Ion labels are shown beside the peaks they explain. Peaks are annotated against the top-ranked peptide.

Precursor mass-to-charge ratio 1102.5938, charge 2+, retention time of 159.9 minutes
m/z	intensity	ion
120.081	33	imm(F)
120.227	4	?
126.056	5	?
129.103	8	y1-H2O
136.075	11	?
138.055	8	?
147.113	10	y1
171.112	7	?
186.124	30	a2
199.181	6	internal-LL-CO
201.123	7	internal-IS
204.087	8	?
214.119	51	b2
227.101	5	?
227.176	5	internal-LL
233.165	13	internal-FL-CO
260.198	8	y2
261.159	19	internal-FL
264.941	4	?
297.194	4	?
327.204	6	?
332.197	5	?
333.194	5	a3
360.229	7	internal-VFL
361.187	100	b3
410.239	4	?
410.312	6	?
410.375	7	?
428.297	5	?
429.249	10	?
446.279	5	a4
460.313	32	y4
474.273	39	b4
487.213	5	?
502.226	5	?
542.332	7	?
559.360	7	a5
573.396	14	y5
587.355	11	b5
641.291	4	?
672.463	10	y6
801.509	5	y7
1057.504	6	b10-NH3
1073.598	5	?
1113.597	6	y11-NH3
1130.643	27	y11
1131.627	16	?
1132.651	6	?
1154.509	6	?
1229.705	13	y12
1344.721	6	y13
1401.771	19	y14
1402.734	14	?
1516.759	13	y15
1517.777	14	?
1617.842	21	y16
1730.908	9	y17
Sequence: NVFLLTDGDVGNSAQ(deam)VISLIK
Assignment confidence: good
Other candidates: NVFLLTDGDVGN(deam)SAQVISLIK (speculative)
Chemical formula: C98H162N24O33
Theoretical neutral mass: 2203.1736 Da
Share of listed intensity explained: 75%
Backbone bonds with an ion: 15 of 20
Precursor neutral mass: 2203.173 Da
Order taken from the database: N1-V2, G11-A14, S18-L19

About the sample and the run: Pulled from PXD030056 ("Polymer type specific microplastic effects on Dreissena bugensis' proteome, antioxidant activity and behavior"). The analysed material came from Dreissena rostriformis bugensis. Conditions of this sample: material: digestive gland. Cleavage enzyme: trypsin. The instrument was Q Exactive HF-X.